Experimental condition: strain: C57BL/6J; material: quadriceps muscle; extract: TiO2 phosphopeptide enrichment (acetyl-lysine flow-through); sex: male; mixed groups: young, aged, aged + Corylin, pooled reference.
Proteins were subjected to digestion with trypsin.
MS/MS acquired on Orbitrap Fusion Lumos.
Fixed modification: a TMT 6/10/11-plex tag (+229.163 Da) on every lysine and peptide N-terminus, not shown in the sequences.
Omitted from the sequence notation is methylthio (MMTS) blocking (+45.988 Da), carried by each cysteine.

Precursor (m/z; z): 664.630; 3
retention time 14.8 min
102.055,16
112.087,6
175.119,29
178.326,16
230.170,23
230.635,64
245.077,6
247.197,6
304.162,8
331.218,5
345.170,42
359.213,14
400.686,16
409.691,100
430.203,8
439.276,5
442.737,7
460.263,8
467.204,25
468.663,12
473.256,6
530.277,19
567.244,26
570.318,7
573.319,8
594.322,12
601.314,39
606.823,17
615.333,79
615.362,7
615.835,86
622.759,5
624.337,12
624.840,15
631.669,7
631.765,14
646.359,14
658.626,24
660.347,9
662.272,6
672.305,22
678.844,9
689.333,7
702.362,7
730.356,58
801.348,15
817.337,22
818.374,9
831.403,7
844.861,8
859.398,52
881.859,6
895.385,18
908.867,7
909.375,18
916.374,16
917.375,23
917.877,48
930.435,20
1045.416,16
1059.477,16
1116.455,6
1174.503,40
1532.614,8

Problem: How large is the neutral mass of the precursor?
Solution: 1990.868 Da, i.e. (m/z − 1.00728) × 3.

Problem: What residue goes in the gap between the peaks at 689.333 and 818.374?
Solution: They sit 129.041 apart, and that matches glutamate (E) (residue mass 129.043).

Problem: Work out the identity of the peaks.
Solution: 175.119 -> y1, 304.162 -> y2, 460.263 -> y3, 230.635 -> y3²⁺, 689.333 -> y6, 345.170 -> y6²⁺, 818.374 -> y7, 409.691 -> y7²⁺, 467.204 -> y8²⁺, 567.244 -> y10²⁺, 631.765 -> y11²⁺, 817.337 -> y16²⁺, 359.213 -> b1, 473.256 -> b3, 530.277 -> b4, 601.314 -> b5, 730.356 -> b6, 859.398 -> b7, 930.435 -> b8, 1059.477 -> b9, 1174.503 -> b10, 1532.614 -> b14, 844.861 -> b15²⁺, 672.305 -> y6-NH3, 801.348 -> y7-NH3, 400.686 -> y7-H2O²⁺, 916.374 -> y8-NH3, 1045.416 -> y9-NH3, 1116.455 -> y10-NH3, 622.759 -> y11-H2O²⁺, 331.218 -> a1, 573.319 -> a5, 702.362 -> a6, 831.403 -> a7, 658.626 -> prec-H2O³⁺, 245.077 -> int ED, 102.055 -> imm E, 112.087 -> imm R-NH3, 230.170 -> tag ion

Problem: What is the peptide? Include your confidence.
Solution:
1) EGGGAEEAEDEGGDRER [0.99]

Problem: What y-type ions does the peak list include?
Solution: y1, y2, y3, y6, y7, y8, y10, y11 and y16.

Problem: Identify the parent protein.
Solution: A-kinase anchoring protein 17A (Akap17a, A0AAA9WW07), residues 658 to 674.